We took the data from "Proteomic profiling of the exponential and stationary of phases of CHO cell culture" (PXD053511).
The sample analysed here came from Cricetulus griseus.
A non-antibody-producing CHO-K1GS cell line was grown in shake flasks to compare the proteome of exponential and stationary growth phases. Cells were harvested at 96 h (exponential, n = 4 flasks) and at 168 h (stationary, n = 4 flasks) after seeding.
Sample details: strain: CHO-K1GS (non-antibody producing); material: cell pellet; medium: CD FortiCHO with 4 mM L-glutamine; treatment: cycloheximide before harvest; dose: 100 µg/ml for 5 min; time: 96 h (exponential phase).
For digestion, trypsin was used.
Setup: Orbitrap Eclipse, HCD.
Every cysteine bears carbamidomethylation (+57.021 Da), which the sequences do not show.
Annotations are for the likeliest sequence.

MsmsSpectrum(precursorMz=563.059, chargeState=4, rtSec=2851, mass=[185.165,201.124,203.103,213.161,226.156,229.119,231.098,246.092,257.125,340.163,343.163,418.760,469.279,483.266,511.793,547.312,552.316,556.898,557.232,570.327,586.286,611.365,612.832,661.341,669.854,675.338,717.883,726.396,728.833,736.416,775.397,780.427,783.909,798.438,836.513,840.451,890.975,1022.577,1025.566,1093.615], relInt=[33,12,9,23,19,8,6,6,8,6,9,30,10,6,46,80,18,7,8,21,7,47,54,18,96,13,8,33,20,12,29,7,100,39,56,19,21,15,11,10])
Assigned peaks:
y5+ 611.37
y7+ 836.51
y7++ 418.76
y9+ 1022.58
y9++ 511.79
y10+ 1093.62
y10++ 547.31
y11++ 612.83
y12++ 669.85
y13++ 726.40
y14++ 783.91
y15++ 840.45
y16++ 890.98
b2+ 213.16
b5+ 469.28
b6+ 570.33
b8+ 798.44
b10+ 1025.57
y2-H2O+ 226.16
y12-NH3++ 661.34
y13-NH3++ 717.88
y14-NH3++ 775.40
b6-H2O+ 552.32
b8-H2O+ 780.43
a2+ 185.17
int. LD-CO 201.12
int. LD 229.12
int. NM 246.09
int. AGQ 257.13
int. DIN 343.16
Matches:
1. VLAGQTLDINMAGEPKPNRPK [99%]
Calculated mass: 2248.1998 Da
Cleavages seen: 11 of 20
Order not fixed by the main ion series: V1-L2, A3-Q5, G13-E14, P15-K16, P17-K21